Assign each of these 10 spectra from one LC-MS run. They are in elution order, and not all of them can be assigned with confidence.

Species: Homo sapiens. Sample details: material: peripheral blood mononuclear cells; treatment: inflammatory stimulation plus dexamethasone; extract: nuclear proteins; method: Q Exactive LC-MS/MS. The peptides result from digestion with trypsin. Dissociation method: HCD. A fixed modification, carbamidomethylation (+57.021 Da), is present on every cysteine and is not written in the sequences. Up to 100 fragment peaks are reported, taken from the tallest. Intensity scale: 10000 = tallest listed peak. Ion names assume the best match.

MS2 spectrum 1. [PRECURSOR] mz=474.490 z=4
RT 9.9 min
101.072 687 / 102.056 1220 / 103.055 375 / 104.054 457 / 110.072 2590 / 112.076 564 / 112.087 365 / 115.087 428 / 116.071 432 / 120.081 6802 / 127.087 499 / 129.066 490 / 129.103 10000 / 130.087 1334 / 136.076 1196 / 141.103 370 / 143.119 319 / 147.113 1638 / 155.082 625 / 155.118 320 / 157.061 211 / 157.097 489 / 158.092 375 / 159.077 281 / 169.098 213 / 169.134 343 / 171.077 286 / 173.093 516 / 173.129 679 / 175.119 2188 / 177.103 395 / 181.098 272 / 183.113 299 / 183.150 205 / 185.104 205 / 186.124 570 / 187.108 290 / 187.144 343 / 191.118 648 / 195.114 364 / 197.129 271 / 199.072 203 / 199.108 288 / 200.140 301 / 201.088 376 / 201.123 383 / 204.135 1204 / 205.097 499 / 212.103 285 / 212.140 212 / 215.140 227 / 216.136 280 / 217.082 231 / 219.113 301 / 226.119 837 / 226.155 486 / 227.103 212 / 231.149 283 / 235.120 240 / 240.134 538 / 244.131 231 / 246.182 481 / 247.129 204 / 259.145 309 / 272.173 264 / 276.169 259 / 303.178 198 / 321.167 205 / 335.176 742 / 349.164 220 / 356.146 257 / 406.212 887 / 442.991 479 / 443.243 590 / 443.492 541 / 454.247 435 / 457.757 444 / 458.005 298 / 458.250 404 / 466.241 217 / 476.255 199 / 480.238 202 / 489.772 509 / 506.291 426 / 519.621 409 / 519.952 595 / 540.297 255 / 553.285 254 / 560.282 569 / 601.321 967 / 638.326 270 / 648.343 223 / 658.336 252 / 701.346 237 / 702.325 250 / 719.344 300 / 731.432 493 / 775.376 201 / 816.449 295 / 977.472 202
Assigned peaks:
129.103  y1-H2O
120.081  imm(F)
147.113  y1
130.087  y1-NH3
102.056  imm(E)
204.135  y2
406.212  y4
335.176  y3
101.072  imm(Q)
186.124  y2-H2O
104.054  imm(M)
259.145  b2-NH3
719.344  b6
187.108  y2-NH3
276.169  b2
553.285  y10^2+
701.346  y13-H2O^2+
648.343  y6
480.238  y9-H2O^2+
977.472  y9
476.255  b4
Possible peptides:
  KFAEQDAKEEANKAMGK [0.99]
Modifications: none; Protein's organism: Homo sapiens

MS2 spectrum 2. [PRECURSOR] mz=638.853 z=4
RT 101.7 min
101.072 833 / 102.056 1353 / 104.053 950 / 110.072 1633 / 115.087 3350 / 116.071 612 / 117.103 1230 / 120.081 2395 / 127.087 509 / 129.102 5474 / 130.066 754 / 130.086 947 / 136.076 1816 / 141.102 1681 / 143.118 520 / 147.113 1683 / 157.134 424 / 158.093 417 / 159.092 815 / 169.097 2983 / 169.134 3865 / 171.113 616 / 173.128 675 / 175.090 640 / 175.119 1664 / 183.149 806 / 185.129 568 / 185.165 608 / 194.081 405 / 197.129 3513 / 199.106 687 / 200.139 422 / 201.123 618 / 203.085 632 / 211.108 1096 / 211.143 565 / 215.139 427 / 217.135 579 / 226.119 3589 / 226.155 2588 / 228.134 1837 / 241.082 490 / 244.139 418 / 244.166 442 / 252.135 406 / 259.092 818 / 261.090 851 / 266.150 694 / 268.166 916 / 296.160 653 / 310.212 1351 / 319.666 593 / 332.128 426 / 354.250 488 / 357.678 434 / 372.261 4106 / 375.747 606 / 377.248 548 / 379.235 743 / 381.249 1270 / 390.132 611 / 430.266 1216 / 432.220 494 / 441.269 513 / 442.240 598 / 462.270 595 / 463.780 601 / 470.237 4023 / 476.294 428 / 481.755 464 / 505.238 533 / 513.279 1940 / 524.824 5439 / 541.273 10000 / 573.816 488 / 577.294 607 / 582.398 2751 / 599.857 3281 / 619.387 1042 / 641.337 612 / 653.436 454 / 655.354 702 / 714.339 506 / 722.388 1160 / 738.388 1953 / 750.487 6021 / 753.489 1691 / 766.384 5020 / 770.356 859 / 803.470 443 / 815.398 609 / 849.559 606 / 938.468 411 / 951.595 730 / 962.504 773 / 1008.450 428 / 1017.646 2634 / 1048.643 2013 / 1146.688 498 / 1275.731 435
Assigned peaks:
541.273  b5
750.487  y7
129.102  y1-H2O
766.384  b7
372.261  y3
470.237  b4
582.398  y5
1017.646  y10
738.388  a7
513.279  a5
147.113  y1
102.056  imm(E)
310.212  internal PVI
381.249  internal PVIA
104.053  imm(M)
130.086  y1-NH3
268.166  internal PAV
101.072  imm(Q)
962.504  b9
379.235  internal PAPL
266.150  internal PAP
641.337  internal PVIAME
390.132  internal MEE
375.747  y7^2+
849.559  y8
442.240  a4
319.666  b6^2+
1146.688  y11
432.220  b8^2+
573.816  b11^2+
354.250  y3-H2O
481.755  b9^2+
653.436  y6
1275.731  y12
332.128  internal AME
244.139  b2
Possible peptides:
  RSPEAPQPVIAMEEPAVPAPLPKK [0.99]
Modifications: none; Protein's organism: Homo sapiens

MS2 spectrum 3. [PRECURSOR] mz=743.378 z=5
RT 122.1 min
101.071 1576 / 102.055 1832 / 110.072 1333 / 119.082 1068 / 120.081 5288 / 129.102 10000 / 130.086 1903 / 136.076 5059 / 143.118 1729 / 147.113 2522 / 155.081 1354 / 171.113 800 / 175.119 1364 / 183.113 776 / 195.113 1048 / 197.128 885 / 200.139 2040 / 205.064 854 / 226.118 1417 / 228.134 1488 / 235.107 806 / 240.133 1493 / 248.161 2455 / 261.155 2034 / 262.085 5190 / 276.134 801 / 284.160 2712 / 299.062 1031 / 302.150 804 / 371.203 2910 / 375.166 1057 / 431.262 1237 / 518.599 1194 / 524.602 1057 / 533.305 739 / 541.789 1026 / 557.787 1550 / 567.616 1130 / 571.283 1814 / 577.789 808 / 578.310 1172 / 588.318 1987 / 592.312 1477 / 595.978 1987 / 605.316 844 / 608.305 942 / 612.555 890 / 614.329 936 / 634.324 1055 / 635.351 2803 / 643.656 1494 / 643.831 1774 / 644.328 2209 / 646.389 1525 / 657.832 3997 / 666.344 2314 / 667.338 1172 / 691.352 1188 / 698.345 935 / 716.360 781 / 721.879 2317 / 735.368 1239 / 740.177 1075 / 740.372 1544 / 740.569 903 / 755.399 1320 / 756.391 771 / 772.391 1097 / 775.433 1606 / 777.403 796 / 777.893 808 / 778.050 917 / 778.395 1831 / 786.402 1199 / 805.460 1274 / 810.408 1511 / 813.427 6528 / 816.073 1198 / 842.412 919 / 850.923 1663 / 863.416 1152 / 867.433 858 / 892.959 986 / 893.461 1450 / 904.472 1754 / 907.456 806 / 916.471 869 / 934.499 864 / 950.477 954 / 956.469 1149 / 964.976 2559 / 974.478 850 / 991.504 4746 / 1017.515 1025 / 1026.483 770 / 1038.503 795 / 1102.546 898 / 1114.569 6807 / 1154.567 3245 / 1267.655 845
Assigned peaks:
129.102  y1-H2O
120.081  b2-NH3^2+
136.076  imm(Y)
991.504  y8
657.832  b11^2+
1154.567  y9
371.203  b3
964.976  b16^2+
147.113  y1
248.161  y2
721.879  b12^2+
200.139  internal NI-CO
130.086  y1-NH3
102.055  imm(E)
571.283  b5
904.472  y7
850.923  b14^2+
775.433  y6
101.071  imm(Q)
646.389  y5
643.656  b16^3+
228.134  internal NI
592.312  b10^2+
893.461  y14^2+ iso1
755.399  y12^2+
735.368  b18^3+
786.402  b13^2+
816.073  b20^3+
691.352  y11^2+
956.469  b16-NH3^2+
567.616  b14^3+
524.602  b13^3+
634.324  y10^2+
541.789  b9^2+
892.959  y14^2+
950.477  y15^2+
842.412  b14-NH3^2+
1102.546  b18^2+
974.478  y8-NH3
1267.655  y10
605.316  b15^3+
577.789  y9^2+
777.893  b13-NH3^2+
907.456  b15^2+
276.134  internal FQ
777.403  b13-H2O^2+
1038.503  b17^2+
533.305  y4
Possible peptides:
  RVDAENRLQTMKEELDFQKNIYSEELRETK [0.99]
Modifications: none; Protein's organism: Homo sapiens

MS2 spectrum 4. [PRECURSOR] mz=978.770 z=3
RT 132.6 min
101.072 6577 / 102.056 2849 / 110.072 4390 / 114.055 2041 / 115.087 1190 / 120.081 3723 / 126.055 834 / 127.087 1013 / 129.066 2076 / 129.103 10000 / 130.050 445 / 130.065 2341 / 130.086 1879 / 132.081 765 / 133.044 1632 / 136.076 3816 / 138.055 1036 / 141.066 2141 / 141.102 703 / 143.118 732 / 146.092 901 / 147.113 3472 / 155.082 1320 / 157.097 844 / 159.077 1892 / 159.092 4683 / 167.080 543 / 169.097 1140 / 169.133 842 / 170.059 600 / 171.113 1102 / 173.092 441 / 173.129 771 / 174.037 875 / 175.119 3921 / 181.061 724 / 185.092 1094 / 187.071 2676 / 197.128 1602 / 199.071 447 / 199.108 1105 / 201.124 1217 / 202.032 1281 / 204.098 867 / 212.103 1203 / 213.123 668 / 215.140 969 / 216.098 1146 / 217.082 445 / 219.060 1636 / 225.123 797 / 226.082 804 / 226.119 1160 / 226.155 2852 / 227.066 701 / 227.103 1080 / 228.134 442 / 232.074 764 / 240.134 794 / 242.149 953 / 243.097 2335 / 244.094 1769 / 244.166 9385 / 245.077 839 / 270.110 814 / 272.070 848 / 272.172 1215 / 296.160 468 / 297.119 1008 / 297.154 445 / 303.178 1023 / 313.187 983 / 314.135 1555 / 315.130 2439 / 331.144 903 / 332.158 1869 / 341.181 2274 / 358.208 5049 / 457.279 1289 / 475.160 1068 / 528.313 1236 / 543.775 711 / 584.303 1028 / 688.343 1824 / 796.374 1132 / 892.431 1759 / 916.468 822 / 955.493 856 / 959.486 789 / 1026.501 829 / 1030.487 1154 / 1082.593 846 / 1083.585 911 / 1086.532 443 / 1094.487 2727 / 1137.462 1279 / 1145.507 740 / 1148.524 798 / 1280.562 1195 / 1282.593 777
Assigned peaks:
129.103  y1-H2O
244.166  y2
101.072  imm(Q)
358.208  y3
159.092  imm(W)
136.076  imm(Y)
120.081  imm(F)
147.113  y1
226.155  y2-H2O
102.056  imm(E)
1094.487  y10
187.071  b2
315.130  b3
341.181  y3-NH3
159.077  a2
130.086  y1-NH3
688.343  y6
892.431  y8
133.044  imm(C(cam))
457.279  y4
1137.462  b9
528.313  y5
1280.562  y11
475.160  b4
297.119  b3-H2O
331.144  internal CAV
1026.501  y18^2+
1148.524  y20^2+
Possible peptides:
  ADQCYEDVRVSQTTWDSGFCAVNPK isolated at M+1 [0.90]
Modifications: only the fixed ones; Protein's organism: Homo sapiens

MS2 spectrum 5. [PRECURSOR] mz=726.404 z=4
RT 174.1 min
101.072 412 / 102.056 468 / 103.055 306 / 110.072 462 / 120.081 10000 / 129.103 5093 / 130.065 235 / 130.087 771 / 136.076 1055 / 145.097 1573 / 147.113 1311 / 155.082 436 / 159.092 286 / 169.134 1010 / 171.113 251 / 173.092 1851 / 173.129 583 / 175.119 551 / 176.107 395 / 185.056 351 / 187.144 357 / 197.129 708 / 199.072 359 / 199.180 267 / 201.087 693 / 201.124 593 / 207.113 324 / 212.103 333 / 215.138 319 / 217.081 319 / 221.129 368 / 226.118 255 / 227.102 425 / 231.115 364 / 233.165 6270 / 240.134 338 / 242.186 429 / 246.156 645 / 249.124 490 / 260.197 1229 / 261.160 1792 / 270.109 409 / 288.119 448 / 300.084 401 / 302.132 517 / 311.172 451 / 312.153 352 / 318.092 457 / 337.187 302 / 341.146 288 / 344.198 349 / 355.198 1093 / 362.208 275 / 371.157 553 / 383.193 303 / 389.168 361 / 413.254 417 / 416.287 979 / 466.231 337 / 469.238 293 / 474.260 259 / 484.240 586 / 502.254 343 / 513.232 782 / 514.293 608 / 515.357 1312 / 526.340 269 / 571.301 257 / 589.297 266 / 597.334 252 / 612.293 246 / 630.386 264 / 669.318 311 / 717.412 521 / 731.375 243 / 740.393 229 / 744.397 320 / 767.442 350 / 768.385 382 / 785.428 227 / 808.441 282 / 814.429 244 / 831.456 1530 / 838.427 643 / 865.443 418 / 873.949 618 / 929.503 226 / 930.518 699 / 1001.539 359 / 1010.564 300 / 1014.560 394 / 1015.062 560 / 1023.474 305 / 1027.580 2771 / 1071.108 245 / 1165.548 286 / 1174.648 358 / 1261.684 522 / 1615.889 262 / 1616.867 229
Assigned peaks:
120.081  imm(F)
233.165  a2
129.103  y1-H2O
1027.580  y10
173.092  internal TA
261.160  b2
145.097  internal TA-CO
831.456  y8
515.357  y5
147.113  y1
260.197  y2
355.198  internal PEK
169.134  internal PV-CO
416.287  y4
513.232  internal PVNSD
130.087  y1-NH3
197.129  internal PV
930.518  y9
201.087  internal AE
514.293  y10^2+
201.124  internal SL
173.129  internal SL-CO
1015.062  y19^2+ iso1
1261.684  y12
717.412  y7
249.124  internal FT
102.056  imm(E)
311.172  internal PVN
288.119  internal AES
155.082  internal TA-H2O
242.186  y2-H2O
227.102  internal PE
413.254  internal GLKN
270.109  internal AES-H2O
1014.560  y19^2+
221.129  internal FT-CO
231.115  internal FT-H2O
389.168  internal TAES
199.072  internal ES-H2O
1174.648  y11
344.198  b3-H2O
212.103  internal NP
744.397  b7-H2O
217.081  internal ES
337.187  internal PEK-H2O
1010.564  y10-NH3
469.238  internal KNPE
341.146  internal NPE
808.441  y15^2+
362.208  b3
589.297  internal PEKSF
630.386  y6
1615.889  y15
171.113  internal IG
1071.108  y20^2+
814.429  y8-NH3
929.503  y17^2+
Possible peptides:
  LFTAESLIGLKNPEKSFPVNSDVGVLK [0.99]
Modifications: none; Protein's organism: Homo sapiens

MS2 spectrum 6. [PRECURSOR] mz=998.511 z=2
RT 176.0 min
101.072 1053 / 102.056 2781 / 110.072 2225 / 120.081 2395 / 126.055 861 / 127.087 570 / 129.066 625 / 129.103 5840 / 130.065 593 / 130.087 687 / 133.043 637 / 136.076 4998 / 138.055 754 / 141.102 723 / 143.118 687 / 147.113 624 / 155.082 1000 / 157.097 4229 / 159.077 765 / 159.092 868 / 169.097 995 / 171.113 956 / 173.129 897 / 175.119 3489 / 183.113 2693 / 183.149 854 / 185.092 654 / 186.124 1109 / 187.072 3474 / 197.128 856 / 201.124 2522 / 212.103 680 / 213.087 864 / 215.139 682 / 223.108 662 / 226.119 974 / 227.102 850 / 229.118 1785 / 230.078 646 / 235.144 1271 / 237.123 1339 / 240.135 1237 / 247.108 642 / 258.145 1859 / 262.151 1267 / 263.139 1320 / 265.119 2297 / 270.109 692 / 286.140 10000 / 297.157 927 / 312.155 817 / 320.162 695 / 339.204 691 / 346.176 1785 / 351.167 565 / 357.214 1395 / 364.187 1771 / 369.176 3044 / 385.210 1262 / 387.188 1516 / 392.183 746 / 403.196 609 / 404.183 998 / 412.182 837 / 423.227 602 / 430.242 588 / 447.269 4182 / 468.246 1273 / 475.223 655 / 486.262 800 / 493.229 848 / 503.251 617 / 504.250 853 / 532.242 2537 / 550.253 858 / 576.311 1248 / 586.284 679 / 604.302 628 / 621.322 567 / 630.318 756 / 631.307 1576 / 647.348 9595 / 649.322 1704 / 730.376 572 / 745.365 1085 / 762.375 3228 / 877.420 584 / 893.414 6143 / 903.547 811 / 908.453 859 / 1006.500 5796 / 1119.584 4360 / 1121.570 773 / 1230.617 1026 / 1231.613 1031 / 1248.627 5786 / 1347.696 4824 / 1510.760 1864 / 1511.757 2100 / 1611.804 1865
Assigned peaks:
286.140  b3
647.348  y6
893.414  y8
129.103  a2
1006.500  y9
1248.627  y11
136.076  imm(Y)
1347.696  y12
1119.584  y10
157.097  b2
447.269  y4
175.119  y1
187.072  internal GE
762.375  y7
102.056  imm(E)
183.113  internal VT-H2O
201.124  internal VT
265.119  internal TY
1511.757  y13 iso1
1611.804  y14
1510.760  y13
258.145  a3
229.118  internal EV
346.176  internal VTY-H2O
364.187  internal VTY
649.322  b6
631.307  b6-H2O
387.188  internal GEVT
357.214  a4
237.123  internal TY-CO
263.139  internal YV
468.246  b5-H2O
235.144  internal YV-CO
262.151  y2
385.210  b4
576.311  y5
186.124  internal GK
1231.613  y11-H2O iso1
1230.617  y11-H2O
173.129  internal VT-CO
493.229  internal EVTY
486.262  b5
159.077  internal GE-CO
630.318  y6-NH3
392.183  internal YVE
247.108  internal TY-H2O
430.242  y4-NH3
730.376  b7-H2O
621.322  a6
Possible peptides:
  VGEVTYVELLMDAEGKSR [0.99]
Modifications: none; Protein's organism: Homo sapiens

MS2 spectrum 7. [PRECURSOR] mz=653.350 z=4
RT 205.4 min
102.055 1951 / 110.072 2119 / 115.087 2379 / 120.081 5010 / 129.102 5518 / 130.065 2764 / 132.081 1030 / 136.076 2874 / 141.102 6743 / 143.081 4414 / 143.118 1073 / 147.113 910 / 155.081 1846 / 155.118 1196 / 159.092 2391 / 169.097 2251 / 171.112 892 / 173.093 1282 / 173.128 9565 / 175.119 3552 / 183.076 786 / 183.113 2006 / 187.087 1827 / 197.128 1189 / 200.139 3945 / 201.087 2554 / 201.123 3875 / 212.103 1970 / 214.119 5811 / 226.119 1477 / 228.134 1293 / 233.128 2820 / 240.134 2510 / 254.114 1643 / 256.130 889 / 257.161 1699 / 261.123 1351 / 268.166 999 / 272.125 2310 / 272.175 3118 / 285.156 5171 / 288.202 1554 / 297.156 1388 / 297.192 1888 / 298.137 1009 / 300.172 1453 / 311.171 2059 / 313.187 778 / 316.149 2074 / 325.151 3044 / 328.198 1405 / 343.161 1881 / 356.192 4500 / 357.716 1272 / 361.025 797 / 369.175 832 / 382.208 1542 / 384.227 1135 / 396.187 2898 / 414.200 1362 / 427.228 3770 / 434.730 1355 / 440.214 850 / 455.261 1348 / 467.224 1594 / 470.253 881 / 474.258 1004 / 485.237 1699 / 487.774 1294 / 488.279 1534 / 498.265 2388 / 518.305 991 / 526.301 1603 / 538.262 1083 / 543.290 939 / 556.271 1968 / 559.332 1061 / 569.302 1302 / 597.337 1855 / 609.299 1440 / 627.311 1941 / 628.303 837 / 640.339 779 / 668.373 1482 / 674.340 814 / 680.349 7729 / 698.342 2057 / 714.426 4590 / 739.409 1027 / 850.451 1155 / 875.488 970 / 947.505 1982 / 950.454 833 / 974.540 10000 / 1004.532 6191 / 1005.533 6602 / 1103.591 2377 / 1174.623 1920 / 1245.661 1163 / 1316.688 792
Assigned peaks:
974.540  y9
214.119  internal AAA
285.156  internal AAAA
714.426  y7
175.119  y1
325.151  b4-H2O
396.187  b5-H2O
136.076  imm(Y)
201.087  b2
1103.591  y10
272.125  b3
698.342  b9
556.271  b7
102.055  a1
627.311  b8
1174.623  y11
343.161  b4
257.161  internal GAK
485.237  b6
254.114  b3-H2O
467.224  b6-H2O
488.279  y9^2+ iso1
609.299  b8-H2O
414.200  b5
487.774  y9^2+
173.093  a2
357.716  y7^2+
1245.661  y12
850.451  b11-H2O
538.262  b7-H2O
518.305  y5
543.290  y10-H2O^2+
369.175  internal AAEP
1316.688  y13
183.076  b2-H2O
313.187  internal AAAV
Possible peptides:
  EAAAAAAAAVAAAAAAAAAAEPYPVSGAKR [0.90]
Modifications: none; Protein's organism: Homo sapiens

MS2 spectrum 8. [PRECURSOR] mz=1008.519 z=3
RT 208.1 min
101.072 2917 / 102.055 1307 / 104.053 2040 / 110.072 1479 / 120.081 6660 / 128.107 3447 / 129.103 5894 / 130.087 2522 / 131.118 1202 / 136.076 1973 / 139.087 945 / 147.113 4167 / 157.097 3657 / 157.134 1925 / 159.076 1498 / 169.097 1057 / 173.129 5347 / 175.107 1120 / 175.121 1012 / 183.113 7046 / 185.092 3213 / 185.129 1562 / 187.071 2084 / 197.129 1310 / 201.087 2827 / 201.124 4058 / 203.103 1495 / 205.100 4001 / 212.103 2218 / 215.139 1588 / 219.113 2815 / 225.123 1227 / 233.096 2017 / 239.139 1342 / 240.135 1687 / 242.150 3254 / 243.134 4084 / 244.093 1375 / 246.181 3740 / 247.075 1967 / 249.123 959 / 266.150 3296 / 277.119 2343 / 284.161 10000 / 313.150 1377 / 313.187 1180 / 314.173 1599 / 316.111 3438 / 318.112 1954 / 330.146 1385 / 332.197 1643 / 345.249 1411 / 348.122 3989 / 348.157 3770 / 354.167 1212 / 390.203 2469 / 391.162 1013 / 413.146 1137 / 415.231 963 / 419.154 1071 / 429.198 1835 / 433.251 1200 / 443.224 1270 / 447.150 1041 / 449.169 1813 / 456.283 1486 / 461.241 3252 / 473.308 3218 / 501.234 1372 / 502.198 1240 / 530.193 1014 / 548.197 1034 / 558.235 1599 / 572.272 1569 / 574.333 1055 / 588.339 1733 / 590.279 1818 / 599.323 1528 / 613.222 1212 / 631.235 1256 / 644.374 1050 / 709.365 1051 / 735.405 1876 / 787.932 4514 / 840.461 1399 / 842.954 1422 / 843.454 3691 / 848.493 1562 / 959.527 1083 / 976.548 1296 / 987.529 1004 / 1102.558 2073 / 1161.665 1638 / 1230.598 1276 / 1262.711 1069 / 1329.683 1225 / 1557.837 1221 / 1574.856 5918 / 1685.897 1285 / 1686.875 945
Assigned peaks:
284.161  b3-H2O
183.113  b2-H2O
120.081  imm(F)
1574.856  y14
129.103  y1-H2O
173.129  y3^2+
787.932  y14^2+
147.113  y1
201.124  b2
348.122  internal TMD
348.157  internal EFA
246.181  y2
843.454  y15-NH3^2+
461.241  internal LEFA
473.308  y4
101.072  imm(Q)
130.087  y1-NH3
390.203  internal LEF
104.053  imm(M)
318.112  internal MDA
735.405  y6
429.198  internal DAEL
449.169  internal TTMD
588.339  y5
332.197  internal FAI
1161.665  y10
314.173  internal AEL
848.493  y7
456.283  y4-NH3
842.954  y15-H2O^2+
345.249  y3
330.146  internal EFA-H2O
313.150  internal PNT
102.055  imm(E)
976.548  y8
1685.897  y15-NH3
1557.837  y14-NH3
313.187  internal AIQ
959.527  y8-NH3
1262.711  y11
391.162  internal FDQ
415.231  internal TGKQ
Possible peptides:
  VTTMDAELEFAIQPNTTGKQLFDQVVK [0.90]
Modifications: none

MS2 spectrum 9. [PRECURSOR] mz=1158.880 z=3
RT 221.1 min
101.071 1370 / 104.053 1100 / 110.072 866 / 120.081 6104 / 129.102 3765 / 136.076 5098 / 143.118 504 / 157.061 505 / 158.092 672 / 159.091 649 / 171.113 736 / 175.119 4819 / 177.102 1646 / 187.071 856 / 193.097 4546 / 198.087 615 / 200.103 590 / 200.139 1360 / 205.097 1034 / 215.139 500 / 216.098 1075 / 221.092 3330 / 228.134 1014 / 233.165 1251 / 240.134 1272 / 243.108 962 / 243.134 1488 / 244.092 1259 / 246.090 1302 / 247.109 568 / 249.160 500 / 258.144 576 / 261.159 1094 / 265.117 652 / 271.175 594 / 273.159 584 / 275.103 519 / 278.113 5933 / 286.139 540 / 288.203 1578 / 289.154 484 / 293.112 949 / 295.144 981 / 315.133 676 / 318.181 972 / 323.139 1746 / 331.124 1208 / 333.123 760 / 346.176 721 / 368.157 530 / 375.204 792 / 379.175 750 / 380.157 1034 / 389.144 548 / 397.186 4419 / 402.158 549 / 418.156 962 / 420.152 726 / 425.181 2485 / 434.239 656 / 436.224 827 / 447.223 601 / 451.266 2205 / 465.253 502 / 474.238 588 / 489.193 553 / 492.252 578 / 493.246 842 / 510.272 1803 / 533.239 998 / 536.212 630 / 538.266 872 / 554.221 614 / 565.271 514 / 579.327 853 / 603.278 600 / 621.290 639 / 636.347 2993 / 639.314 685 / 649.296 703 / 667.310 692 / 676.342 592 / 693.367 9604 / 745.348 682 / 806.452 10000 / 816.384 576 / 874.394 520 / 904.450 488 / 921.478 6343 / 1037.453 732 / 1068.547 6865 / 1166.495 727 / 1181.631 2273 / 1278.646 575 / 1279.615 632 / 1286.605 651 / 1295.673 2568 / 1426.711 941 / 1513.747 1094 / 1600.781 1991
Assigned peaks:
806.452  y7
693.367  y6
1068.547  y9
921.478  y8
120.081  imm(F)
278.113  b3
136.076  imm(Y)
175.119  y1
193.097  a2
397.186  a4
221.092  b2
636.347  y5
1295.673  y11
425.181  b4
1181.631  y10
451.266  y3
1600.781  y14
510.272  a5
177.102  internal GF-CO
288.203  y2
243.134  internal IE
101.071  imm(Q)
200.139  internal KA
246.090  internal MN
240.134  internal EK-H2O
244.092  internal QD
233.165  internal FI-CO
331.124  internal SQD
104.053  imm(M)
261.159  internal FI
1513.747  y13
216.098  internal QS
205.097  internal GF
228.134  internal NL
318.181  internal GFI
243.108  internal GGQ
418.156  internal SSQD
293.112  internal EY
1426.711  y12
538.266  b5
187.071  internal DA
579.327  y4
375.204  internal NLF
333.123  internal SMN
171.113  internal AV
420.152  internal SSMN
649.296  b6-H2O
667.310  b6
639.314  a6
158.092  y1-NH3
434.239  y3-NH3
265.117  internal EY-CO
1286.605  b11
198.087  internal QS-H2O
447.223  internal GFIE
271.175  y2-NH3
676.342  y6-NH3
200.103  internal AQ
258.144  internal EK
1278.646  y11-NH3
286.139  internal DAV
275.103  internal EY-H2O
143.118  internal AV-CO
215.139  internal IE-CO
904.450  y8-NH3
Possible peptides:
  GYGFIEYEKAQSSQDAVSSMNLFDLGGQYLR isolated at M+1 [0.60]
  GYGFIEYEKAQSSQ(deam)DAVSSMNLFDLGGQYLR [0.25]
Protein's organism: Homo sapiens

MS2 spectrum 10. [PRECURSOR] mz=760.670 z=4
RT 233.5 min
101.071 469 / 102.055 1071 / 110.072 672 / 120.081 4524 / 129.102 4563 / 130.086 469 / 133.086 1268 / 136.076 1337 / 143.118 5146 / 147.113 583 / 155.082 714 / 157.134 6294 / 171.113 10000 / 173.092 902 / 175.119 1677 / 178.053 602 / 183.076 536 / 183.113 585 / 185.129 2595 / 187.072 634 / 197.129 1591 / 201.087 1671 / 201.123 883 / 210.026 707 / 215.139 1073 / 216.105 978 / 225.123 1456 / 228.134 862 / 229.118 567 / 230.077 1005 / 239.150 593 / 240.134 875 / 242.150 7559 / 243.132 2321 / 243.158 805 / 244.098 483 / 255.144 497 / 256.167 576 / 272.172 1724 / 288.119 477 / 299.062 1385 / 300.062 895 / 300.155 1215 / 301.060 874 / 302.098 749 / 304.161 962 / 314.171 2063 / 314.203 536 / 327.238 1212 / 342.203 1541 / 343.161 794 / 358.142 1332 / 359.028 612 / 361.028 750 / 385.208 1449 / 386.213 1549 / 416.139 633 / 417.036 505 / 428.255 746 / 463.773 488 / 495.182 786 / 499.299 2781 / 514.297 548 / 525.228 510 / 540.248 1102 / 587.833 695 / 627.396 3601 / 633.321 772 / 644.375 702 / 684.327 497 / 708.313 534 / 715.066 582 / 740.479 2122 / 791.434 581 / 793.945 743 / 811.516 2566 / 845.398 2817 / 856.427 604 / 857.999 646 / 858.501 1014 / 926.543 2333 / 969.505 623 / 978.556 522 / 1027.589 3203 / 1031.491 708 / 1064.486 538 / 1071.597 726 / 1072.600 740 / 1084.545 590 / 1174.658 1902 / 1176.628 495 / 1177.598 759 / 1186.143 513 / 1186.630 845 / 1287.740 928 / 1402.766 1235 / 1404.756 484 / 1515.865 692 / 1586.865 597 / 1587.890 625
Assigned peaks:
171.113  b2
242.150  b3
157.134  internal AI-CO
143.118  a2
120.081  imm(F)
627.396  y5
1027.589  y9
499.299  y4
185.129  internal AI
811.516  y7
926.543  y8
243.132  internal IE
740.479  y6
314.171  internal AIE
1174.658  y10
272.172  y2
175.119  y1
201.087  internal EA
386.213  y3
342.203  internal IDL
225.123  internal IE-H2O
385.208  internal AAIE
1402.766  y12
300.155  internal GEL
215.139  internal IE-CO
102.055  imm(E)
858.501  y15^2+ iso1
230.077  internal ND
1287.740  y11
173.092  internal EA-CO
201.123  internal ID-CO
228.134  internal LN
343.161  internal LND
302.098  internal DGE
793.945  y14^2+
1071.597  y19^2+
644.375  y11^2+
587.833  y10^2+
1515.865  y13
857.999  y15^2+
187.072  internal GE
416.139  internal NDGE
256.167  internal AAI
229.118  internal ID
514.297  y9^2+
183.076  internal EA-H2O
314.203  y5^2+
978.556  y17^2+
1186.143  y21^2+
255.144  y2-NH3
463.773  y8^2+
288.119  internal TDA
101.071  imm(Q)
Possible peptides:
  VAAIEALNDGELQKAIDLFTDAIKLNPR isolated at M+1 [0.90]
Modifications: none